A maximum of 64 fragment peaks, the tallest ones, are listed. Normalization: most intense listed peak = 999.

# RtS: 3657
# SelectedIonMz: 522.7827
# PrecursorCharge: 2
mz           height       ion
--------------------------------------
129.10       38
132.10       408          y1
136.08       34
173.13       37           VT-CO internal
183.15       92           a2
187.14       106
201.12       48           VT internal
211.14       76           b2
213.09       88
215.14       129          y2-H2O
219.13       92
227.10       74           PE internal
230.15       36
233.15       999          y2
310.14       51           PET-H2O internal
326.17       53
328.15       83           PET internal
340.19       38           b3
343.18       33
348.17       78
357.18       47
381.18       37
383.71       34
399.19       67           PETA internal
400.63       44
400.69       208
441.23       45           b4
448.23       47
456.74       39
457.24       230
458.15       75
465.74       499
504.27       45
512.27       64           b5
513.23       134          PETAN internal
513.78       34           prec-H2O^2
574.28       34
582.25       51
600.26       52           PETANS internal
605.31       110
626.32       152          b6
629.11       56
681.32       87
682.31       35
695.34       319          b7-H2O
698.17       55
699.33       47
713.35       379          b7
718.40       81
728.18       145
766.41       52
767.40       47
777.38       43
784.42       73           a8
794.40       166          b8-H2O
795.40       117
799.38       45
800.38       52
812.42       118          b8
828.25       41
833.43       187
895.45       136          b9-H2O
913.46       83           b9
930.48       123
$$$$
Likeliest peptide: LPETANSVTL
Estimated confidence: 0.98
Mods: none
Formula: C45H77N11O17
Calculated monoisotopic mass: 1043.5499 Da
Explained intensity: 54%
Cleavages seen: 8 of 9
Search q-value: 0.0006
Protein: Fibronectin (FN1, P02751)
Location: 858-867
Measured neutral mass: 1043.551 Da
Order taken from the database: L1-P2

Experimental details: The sample is from Homo sapiens. Experimental condition: extract: HLA-I bound peptides (immunoprecipitation). Proteolytic digestion was not part of the sample preparation. For these measurements the instrument was Orbitrap Fusion Lumos and fragmentation was done by HCD.